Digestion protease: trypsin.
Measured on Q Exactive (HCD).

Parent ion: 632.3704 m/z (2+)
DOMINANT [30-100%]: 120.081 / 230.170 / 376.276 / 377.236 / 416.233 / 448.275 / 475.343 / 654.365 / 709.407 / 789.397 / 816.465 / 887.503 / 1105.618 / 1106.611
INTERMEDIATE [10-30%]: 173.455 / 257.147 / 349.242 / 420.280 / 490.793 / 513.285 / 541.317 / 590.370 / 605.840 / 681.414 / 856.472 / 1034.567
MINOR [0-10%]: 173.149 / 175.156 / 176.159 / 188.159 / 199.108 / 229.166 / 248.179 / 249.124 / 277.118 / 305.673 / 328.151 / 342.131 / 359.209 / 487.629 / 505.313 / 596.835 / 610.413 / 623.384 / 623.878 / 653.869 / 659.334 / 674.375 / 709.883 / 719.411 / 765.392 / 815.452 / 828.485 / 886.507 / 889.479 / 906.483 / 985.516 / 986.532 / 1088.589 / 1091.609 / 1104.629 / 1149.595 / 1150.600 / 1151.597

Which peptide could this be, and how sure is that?
[TMT6plex]-FAPEDVK[TMT6plex]
Chance of being right: 99%
Also possible: none

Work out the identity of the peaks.
120.081	immonium F
230.170	intact tag
342.131	internal PED
349.242	a1+
376.276	y1+
377.236	b1+
420.280	a2+
448.275	b2+
475.343	y2+
590.370	y3+
674.375	b4+
719.411	y4+
789.397	b5+
816.465	y5+
887.503	y6+

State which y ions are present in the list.
y1, y2, y3, y4, y5 and y6.

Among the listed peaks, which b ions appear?
b1, b2, b4 and b5.